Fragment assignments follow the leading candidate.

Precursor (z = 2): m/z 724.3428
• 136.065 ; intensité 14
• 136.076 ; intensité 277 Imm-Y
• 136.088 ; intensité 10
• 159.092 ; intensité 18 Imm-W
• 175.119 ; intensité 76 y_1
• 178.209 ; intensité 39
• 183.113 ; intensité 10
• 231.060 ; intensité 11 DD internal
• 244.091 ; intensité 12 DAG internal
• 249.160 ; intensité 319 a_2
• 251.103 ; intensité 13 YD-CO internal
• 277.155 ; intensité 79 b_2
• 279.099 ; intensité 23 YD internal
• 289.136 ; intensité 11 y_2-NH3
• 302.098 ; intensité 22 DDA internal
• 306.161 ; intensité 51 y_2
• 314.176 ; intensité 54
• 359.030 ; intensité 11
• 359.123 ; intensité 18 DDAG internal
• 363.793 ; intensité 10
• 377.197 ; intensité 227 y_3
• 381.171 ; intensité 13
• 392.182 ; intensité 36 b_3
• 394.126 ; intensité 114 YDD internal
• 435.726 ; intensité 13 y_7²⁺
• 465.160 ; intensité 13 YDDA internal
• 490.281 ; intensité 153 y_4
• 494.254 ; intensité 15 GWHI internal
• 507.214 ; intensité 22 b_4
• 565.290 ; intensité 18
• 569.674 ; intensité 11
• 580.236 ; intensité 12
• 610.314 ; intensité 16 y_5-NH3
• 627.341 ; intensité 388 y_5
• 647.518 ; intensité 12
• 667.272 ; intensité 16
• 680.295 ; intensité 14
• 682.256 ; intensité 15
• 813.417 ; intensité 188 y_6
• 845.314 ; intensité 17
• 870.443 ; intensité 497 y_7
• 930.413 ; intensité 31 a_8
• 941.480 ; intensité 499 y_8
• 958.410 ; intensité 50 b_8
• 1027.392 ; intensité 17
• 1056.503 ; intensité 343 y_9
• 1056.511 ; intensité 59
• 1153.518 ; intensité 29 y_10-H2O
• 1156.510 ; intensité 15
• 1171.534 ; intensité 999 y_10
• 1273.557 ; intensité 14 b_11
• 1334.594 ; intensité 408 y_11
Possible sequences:
1) IYDDAGWHIAMR (prob. 99%)
Matched intensity: 93%
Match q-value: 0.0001
Protein match: oligopeptidase A (LOC113498031, A0A7E5VZF6)
Taxon: Trichoplusia ni
Observed mass: 1446.671 Da

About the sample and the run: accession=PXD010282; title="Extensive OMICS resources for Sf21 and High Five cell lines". The study covers Spodoptera frugiperda and Trichoplusia ni. Sample details: strain: High Five; material: cells; extract: tryptic peptides, high pH reversed-phase prefractionated; method: MaxQuant Andromeda peak list, HCD FTMS. The peptides result from digestion with trypsin. Processing: isotope clusters collapsed and converted to charge 1; other peaks left as measured.